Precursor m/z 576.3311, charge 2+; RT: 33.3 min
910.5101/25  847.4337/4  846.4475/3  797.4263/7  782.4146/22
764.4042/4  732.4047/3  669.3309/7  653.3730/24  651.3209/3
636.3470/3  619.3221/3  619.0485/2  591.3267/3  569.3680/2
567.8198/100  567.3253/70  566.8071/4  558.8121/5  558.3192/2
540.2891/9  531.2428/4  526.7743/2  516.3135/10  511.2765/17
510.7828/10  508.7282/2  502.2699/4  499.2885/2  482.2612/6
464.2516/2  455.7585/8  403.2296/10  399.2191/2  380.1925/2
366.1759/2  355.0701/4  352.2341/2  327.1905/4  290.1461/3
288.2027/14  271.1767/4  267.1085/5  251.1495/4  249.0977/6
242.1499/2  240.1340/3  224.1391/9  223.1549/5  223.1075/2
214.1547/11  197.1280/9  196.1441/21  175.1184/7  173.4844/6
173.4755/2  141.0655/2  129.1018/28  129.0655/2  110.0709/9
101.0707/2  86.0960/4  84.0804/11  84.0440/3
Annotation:
- 288.2027: y2 +RL
- 403.2296: y3 +D
- 516.3135: y4 +L
- 653.3730: y5 +H
- 327.1905: y5^2+
- 782.4146: y6 +E
- 910.5101: y7 +K
- 455.7585: y7^2+
- 242.1499: b2 +QL
- 499.2885: b4 +KE
- 636.3470: b5 +H
- 510.7828: b8^2+ +LDR
- 271.1767: y2-NH3
- 764.4042: y6-H2O
- 224.1391: b2-H2O
- 352.2341: b3-H2O
- 482.2612: b4-NH3
- 619.3221: b5-NH3
- 732.4047: b6-NH3
- 846.4475: b7-H2O
- 847.4337: b7-NH3
- 502.2699: b8-NH3^2+
- 101.0707: a1
- 214.1547: a2
- 567.3253: p-H2O^2+
- 567.8198: p-NH3^2+
- 223.1549: internal HL-CO
- 249.0977: internal EH-H2O
- 251.1495: internal HL
- 267.1085: internal EH
- 366.1759: internal HLD
- 380.1925: internal EHL
- 84.0440: imm. E-H2O
- 84.0804: imm. K-NH3
- 86.0960: imm. L/I
- 110.0709: imm. H
Sequences that fit: {"QLKEHLDRL": 0.99}
Modified residues: none; Elemental formula: C50H86N16O15; Calculated mass: 1150.6459 Da; Precursor mass error: +1.6 ppm; Cleavages seen: 7 of 8; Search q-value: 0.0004; Source protein: Protein Niban 1 (NIBAN1, Q9BZQ8); Residues: 388-396; Species: Homo sapiens; Order not fixed by the main ion series: Q1-L2

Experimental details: organism=Homo sapiens. The sample: run type: fraction series; strain: SK-N-MC expressing HLA-A*02:01; material: cells; health: Ewing sarcoma; treatment: interferon gamma; dose: 100 IU/mL; time: 24 h; extract: HLA class I peptides (bb7.2 immunoprecipitation); fraction: 6. Was there a digestion step? No, the peptides were measured without protease treatment. Fragmentation was carried out by HCD, with Orbitrap Fusion as the instrument.